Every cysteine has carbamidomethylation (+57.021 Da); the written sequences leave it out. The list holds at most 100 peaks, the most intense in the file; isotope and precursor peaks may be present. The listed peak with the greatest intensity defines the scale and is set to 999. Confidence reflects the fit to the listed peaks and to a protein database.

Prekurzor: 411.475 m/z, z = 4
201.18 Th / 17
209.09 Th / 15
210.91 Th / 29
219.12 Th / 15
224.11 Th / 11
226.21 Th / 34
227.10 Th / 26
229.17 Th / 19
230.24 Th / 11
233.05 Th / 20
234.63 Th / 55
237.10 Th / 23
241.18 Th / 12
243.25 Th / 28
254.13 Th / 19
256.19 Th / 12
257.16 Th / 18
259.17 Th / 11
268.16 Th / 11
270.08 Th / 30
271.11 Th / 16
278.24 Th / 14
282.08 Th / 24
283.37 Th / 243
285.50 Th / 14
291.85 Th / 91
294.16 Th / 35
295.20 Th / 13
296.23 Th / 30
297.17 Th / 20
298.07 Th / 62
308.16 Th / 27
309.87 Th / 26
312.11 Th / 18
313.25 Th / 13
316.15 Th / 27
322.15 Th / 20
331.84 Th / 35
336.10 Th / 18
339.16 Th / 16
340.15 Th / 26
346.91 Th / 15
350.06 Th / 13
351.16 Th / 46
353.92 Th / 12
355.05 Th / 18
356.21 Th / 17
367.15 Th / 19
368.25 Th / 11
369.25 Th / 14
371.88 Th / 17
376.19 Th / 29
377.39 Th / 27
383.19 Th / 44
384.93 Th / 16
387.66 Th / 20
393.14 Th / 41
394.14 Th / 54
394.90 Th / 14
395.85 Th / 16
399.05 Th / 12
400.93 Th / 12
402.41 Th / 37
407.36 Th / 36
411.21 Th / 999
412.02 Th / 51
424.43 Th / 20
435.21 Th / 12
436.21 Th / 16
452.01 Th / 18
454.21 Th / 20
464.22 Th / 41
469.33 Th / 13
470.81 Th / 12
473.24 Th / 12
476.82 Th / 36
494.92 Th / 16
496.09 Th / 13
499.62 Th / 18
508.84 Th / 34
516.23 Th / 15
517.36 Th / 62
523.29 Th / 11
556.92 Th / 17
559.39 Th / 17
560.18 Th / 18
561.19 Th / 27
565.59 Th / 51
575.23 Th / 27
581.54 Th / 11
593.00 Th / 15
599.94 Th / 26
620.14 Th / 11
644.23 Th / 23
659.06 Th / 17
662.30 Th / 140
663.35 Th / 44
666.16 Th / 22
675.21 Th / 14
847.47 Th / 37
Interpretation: KSPMS[Dehydrated]PWGKPTLGFK [likely, 70%] / KS[Dehydrated]PMSPWGKPTLGFK [long shot, 15%]
The doubt is over which residue is modified.
Source protein: Large ribosomal subunit protein uL2 (rplB, P42919)
Fragment annotation for the leading candidate:
y2 294.16
y3 351.16
y4 464.22
y6 662.30
y6^2 331.84
y8 847.47
y8^2 424.43
y9^2 517.36
y5^2 or y8^3 283.37
y6 isotope 663.35

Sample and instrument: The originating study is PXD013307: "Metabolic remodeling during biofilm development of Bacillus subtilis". In terms of species, the sample is from Bacillus subtilis subsp. subtilis NCIB 3610 = ATCC 6051 = DSM 10. The sample: strain: NCIB 3610; material: pellicle biofilm cells; time: 28 h. enzyme=trypsin. The data were collected using HCD fragmentation. Fragment m/z values are accurate only to about 0.5.